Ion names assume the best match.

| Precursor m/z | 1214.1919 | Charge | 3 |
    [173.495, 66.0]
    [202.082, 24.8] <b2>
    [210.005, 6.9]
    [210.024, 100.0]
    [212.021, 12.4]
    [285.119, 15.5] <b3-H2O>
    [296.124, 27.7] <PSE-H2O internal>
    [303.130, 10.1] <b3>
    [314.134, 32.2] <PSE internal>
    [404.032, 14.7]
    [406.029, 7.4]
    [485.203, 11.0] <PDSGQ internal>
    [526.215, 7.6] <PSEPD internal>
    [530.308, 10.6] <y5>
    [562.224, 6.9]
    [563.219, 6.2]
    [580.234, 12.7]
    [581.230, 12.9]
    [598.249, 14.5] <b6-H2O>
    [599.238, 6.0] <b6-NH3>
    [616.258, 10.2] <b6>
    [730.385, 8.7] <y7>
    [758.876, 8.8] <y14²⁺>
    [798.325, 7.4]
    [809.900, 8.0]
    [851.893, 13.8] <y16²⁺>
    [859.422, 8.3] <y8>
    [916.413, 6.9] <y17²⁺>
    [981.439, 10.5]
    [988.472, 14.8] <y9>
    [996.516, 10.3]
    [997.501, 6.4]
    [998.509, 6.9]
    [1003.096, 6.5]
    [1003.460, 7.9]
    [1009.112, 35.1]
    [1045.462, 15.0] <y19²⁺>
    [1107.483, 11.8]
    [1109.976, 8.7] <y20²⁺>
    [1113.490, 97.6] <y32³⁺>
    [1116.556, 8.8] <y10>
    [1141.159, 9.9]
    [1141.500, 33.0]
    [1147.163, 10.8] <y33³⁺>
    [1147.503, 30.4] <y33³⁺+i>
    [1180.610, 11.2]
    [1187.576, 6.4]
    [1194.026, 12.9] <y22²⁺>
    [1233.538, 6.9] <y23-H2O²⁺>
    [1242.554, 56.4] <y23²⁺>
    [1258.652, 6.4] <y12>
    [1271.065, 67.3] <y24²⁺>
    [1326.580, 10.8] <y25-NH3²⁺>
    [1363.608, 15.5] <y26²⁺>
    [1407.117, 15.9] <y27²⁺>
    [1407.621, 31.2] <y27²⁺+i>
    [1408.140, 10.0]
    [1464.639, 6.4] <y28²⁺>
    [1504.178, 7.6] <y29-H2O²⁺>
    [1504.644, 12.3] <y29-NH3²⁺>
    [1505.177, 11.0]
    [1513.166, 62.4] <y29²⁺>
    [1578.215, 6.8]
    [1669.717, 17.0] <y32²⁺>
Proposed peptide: NSTPSEPDSGQGPPAEEEEGEEEAAKEEAEAQGVR
Certainty: secure
Modifications: none; Elemental formula: C146H226N42O67; Share of listed intensity explained: 62%; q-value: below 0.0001; Protein match: Hepatoma-derived growth factor (Hdgf, P51859); Location: 198-232; Residues whose order the peaks leave open: N1-S2, P4-E6, G10-Q11, P14-A15, G20-E21, A29-E30, A31-R35

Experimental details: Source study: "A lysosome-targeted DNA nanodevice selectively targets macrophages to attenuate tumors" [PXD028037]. Species sampled: Mus musculus. For digestion, trypsin was used. These are HCD spectra acquired on Orbitrap Fusion Lumos.